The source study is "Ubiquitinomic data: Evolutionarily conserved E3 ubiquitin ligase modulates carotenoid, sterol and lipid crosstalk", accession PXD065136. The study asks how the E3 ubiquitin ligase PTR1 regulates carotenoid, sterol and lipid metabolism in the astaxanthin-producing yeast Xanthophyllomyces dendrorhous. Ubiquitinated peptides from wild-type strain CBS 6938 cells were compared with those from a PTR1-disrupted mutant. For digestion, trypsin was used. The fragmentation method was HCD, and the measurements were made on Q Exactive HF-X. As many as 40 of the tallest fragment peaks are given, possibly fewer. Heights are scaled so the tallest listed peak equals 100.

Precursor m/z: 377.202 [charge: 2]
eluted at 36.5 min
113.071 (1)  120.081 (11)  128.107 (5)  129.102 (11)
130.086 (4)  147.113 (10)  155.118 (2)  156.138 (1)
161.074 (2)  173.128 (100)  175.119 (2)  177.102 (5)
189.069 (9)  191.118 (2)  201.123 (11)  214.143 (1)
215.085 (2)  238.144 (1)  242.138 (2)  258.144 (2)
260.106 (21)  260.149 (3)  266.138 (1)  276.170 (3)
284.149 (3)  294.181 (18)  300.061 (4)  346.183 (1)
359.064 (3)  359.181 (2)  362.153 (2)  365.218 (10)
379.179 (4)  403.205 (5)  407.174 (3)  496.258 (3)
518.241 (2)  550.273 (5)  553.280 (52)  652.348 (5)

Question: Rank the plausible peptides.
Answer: TVGMAFK
Estimated confidence: 99%

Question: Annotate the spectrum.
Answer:
120.081	immonium F
129.102	y1-H2O
130.086	y1-NH3
147.113	y1
161.074	internal-GM-CO
173.128	a2
189.069	internal-GM
201.123	b2
258.144	b3
260.106	internal-GMA
276.170	y2-H2O
294.181	y2
365.218	y3
407.174	internal-GMAF
496.258	y4
553.280	y5
652.348	y6

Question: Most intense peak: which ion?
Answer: You are looking at a2 at m/z 173.128, which corresponds to the first 2 residues (TV), charge 1+, minus CO.

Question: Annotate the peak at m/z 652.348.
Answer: Ion: y6. m/z: 652.348. Corresponds to the last 6 residues (VGMAFK), charge 1+.

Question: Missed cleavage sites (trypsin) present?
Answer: No missed sites.

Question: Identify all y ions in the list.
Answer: y1, y2, y3, y4, y5 and y6.